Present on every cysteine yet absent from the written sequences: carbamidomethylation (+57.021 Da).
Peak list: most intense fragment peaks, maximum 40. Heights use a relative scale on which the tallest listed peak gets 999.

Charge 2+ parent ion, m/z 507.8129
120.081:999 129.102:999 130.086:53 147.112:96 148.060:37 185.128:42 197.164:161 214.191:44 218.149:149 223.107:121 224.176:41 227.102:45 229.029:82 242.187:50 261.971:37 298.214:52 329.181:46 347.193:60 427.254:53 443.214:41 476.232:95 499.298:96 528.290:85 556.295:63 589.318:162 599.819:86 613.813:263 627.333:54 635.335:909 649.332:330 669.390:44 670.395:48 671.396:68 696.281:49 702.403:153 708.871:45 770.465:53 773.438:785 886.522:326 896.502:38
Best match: KIALLEEAK, 99%
Formula: C46H83N11O14; Mass error: -0.8 ppm; Share of listed intensity explained: 47%; Backbone bonds with an ion: 8 of 8; Protein match: Radixin (RDX, P35241); Position in protein: 427-435; Taxon: Homo sapiens
Peak assignments: 129.10 [y1-H2O] | 130.09 [y1-NH3] | 147.11 [y1] | 214.19 [a2] | 218.15 [y2] | 224.18 [b2-H2O] | 242.19 [b2] | 298.21 [IAL internal] | 329.18 [y3-H2O] | 347.19 [y3] | 427.25 [ALLE internal] | 443.21 [LEEA internal] | 476.23 [y4] | 499.30 [prec-NH3++] | 589.32 [y5] | 702.40 [y6] | 773.44 [y7] | 886.52 [y8]

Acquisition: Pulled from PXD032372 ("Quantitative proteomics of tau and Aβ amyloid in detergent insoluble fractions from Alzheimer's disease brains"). The sample comes from Homo sapiens. Conditions of this sample: material: frontal cortex; clinical group: Alzheimer's disease. The protease here was Lys-N. The peptide ions were fragmented by HCD; the mass spectrometer was Orbitrap Eclipse.